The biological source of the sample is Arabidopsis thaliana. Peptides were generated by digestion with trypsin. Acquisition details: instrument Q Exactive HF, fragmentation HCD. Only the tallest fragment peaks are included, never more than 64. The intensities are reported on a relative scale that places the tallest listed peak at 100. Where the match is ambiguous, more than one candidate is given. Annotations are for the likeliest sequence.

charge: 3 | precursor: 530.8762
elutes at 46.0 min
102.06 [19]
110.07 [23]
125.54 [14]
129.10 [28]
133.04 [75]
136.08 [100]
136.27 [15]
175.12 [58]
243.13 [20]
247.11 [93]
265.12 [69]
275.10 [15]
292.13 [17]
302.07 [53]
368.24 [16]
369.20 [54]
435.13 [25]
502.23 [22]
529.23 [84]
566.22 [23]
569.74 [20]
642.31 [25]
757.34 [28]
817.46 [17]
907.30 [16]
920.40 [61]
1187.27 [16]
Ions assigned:
m/z 175.12: y1
m/z 369.20: y3
m/z 529.23: y4
m/z 265.12: y4++
m/z 642.31: y5
m/z 757.34: y6
m/z 920.40: y7
m/z 569.74: y9++
m/z 275.10: b2-H2O
m/z 435.13: b3-H2O
m/z 102.06: a1
m/z 110.07: Imm-H
m/z 133.04: Imm-C(cam)
m/z 136.08: Imm-Y
Interpretation: EYC[Carbamidomethyl]AM[Oxidation]YDIC[Carbamidomethyl]GHR (prob. 99%)
Elemental formula: C65H95N19O22S3 | Calculated monoisotopic mass: 1589.6061 Da | Bonds covered: 7 of 11 | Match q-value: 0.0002 | Measured neutral mass: 1589.607 Da